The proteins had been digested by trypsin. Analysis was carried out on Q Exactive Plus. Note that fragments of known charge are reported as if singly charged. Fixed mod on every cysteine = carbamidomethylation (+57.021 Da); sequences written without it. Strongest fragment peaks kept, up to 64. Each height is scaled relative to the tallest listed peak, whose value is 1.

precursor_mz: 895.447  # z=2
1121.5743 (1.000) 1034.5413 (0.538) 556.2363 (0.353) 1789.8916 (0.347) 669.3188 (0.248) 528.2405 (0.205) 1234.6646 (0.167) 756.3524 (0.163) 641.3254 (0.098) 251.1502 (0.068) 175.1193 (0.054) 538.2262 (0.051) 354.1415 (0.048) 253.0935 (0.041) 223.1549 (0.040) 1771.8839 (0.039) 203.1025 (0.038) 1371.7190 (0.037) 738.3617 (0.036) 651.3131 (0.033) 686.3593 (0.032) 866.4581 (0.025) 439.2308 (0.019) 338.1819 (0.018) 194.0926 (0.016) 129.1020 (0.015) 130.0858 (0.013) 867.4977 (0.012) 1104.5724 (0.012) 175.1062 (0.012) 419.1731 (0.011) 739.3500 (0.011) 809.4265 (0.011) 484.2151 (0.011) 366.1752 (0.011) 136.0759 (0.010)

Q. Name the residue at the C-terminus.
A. Residue: arginine (R).

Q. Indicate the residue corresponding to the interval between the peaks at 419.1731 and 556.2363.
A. That is a gap of 137.0632, so it matches histidine (H) (residue mass 137.0589).

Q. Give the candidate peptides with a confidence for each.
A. TTTDHISPAGAWLTYR (firm, 99%)

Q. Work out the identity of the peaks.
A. 175.1193 (y1) | 338.1819 (y2) | 439.2308 (y3) | 809.4265 (y6) | 866.4581 (y7) | 1034.5413 (y9) | 1121.5743 (y10) | 1234.6646 (y11) | 1371.7190 (y12) | 686.3593 (y12(2+)) | 203.1025 (b2) | 419.1731 (b4) | 556.2363 (b5) | 669.3188 (b6) | 756.3524 (b7) | 538.2262 (b5-H2O) | 651.3131 (b6-H2O) | 175.1062 (a2) | 528.2405 (a5) | 641.3254 (a6) | 1789.8916 (precursor) | 223.1549 (internal-HI-CO) | 251.1502 (internal-HI) | 253.0935 (internal-DH) | 354.1415 (internal-TDH) | 366.1752 (internal-DHI) | 136.0759 (Imm-Y)

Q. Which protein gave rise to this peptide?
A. Aconitate hydratase (aco, A0A060HP07), residues 575 to 590.